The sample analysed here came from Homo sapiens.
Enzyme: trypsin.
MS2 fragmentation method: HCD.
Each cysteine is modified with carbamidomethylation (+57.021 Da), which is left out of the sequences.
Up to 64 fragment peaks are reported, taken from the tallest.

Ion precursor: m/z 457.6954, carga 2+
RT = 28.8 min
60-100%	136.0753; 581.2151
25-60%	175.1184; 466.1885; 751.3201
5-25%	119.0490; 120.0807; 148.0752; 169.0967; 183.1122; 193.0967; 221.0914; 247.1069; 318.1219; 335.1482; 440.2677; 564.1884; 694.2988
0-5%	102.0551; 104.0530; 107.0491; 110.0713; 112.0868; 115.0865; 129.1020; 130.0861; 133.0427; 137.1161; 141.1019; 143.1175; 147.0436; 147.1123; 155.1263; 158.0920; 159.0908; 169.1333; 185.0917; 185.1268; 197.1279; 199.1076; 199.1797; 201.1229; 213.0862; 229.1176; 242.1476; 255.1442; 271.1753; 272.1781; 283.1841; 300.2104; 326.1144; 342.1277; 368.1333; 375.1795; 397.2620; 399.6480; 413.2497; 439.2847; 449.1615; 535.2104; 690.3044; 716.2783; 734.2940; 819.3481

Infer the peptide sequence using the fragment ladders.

The precursor, m/z 457.6954 with charge state 2+, has neutral mass 913.376 Da.

Reading the y ions from the C-terminus, with water plus a proton (19.018) as the start:
y1 175.1184: +156.1006 = R
y2 335.1482: +160.0298 = C(+57.02)
y3 466.1885: +131.0403 = M
y4 581.2151: +115.0266 = possibly D
y5 694.2988: +113.0837 = L/I
y6 751.3201: +57.0213 = G
Remainder from the last y ion to MH+: 163.06 = Y

Reading, N- to C-terminus: YGL[115.0266]MCR (unresolved stretches are given as masses). Each L may be isoleucine.

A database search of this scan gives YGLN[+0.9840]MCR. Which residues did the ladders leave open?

The gap of 115.0266 is N[+0.9840], calculated 115.027.
Peptide mass: 913.379 Da (calculated).

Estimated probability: 99%
Matched peaks:
| m/z | ion |
|---|---|
| 175.1184 | y1 |
| 335.1482 | y2 |
| 466.1885 | y3 |
| 581.2151 | y4 |
| 694.2988 | y5 |
| 751.3201 | y6 |
| 221.0914 | b2 |
| 158.0920 | y1-NH3 |
| 318.1219 | y2-NH3 |
| 449.1615 | y3-NH3 |
| 564.1884 | y4-NH3 |
| 734.2940 | y6-NH3 |
| 193.0967 | a2 |
| 201.1229 | int. LN[+0.9840]-CO |
| 229.1176 | int. LN[+0.9840] |
| 104.0530 | immonium M |
| 112.0868 | immonium R-NH3 |
| 133.0427 | immonium C(cam) |
| 136.0753 | immonium Y |